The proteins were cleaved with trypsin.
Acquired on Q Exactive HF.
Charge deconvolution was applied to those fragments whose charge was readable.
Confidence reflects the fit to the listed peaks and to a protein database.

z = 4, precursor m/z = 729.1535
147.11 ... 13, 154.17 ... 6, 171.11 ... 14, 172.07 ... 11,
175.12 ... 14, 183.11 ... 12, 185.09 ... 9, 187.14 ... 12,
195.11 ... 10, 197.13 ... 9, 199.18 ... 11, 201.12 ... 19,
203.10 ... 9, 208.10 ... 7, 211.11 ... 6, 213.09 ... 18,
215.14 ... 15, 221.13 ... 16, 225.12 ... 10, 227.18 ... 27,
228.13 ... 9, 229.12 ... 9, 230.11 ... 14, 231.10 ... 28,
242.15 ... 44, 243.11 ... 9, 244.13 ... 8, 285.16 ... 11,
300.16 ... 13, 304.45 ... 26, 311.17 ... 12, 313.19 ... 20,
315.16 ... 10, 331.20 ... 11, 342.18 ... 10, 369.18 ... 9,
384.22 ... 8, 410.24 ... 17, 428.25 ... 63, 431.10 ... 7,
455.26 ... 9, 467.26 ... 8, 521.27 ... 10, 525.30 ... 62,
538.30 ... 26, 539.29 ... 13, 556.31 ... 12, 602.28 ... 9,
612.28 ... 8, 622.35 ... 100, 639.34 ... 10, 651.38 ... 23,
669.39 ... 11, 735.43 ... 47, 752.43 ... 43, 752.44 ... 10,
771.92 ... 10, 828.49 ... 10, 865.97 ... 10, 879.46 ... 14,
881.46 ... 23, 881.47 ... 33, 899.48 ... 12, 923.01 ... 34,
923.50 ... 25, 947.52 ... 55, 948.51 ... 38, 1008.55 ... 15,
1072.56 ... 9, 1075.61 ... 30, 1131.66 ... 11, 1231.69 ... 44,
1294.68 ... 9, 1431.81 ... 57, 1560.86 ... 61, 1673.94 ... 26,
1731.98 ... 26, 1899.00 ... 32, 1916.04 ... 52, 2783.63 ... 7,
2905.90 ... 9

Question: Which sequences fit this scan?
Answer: LQAAATLTEVANGIESLGVKPDLPPPPSK
Posterior probability: 99%

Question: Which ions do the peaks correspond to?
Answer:
147.11: y1
171.11: internal VA
172.07: internal NG
183.11: internal SL-H2O
187.14: internal TL-CO
195.11: internal PP
197.13: internal TL-H2O
201.12: internal SL
203.10: internal TE-CO
211.11: internal EV-H2O
213.09: internal PD
215.14: internal TL
225.12: b2-NH3
229.12: internal EV
231.10: internal TE
242.15: b2
243.11: internal ANG
244.13: internal AAT
285.16: internal VAN
300.16: internal EVA
313.19: b3
315.16: internal AAAT
331.20: y3
342.18: internal QAAA
384.22: b4
410.24: y4-H2O
428.25: y4
455.26: b5
525.30: y5
538.30: y10++
539.29: b6-NH3
556.31: b6
622.35: y6
651.38: b7-H2O
669.39: b7
735.43: y7
752.43: b8-H2O
771.92: y15-H2O++
865.97: y17++
881.47: b9-H2O
899.48: b9
923.01: y18++
947.52: y9
1075.61: y10
1231.69: y12
1431.81: y14
1560.86: y15
1673.94: y16
1899.00: y19-NH3
1916.04: y19

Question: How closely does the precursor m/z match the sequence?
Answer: Using the theoretical m/z of 729.1537, one obtains an error of -0.3 ppm.

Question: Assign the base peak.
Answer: The signal at m/z 622.35 corresponds to y6, namely the last 6 residues (PPPPSK), charge 1+.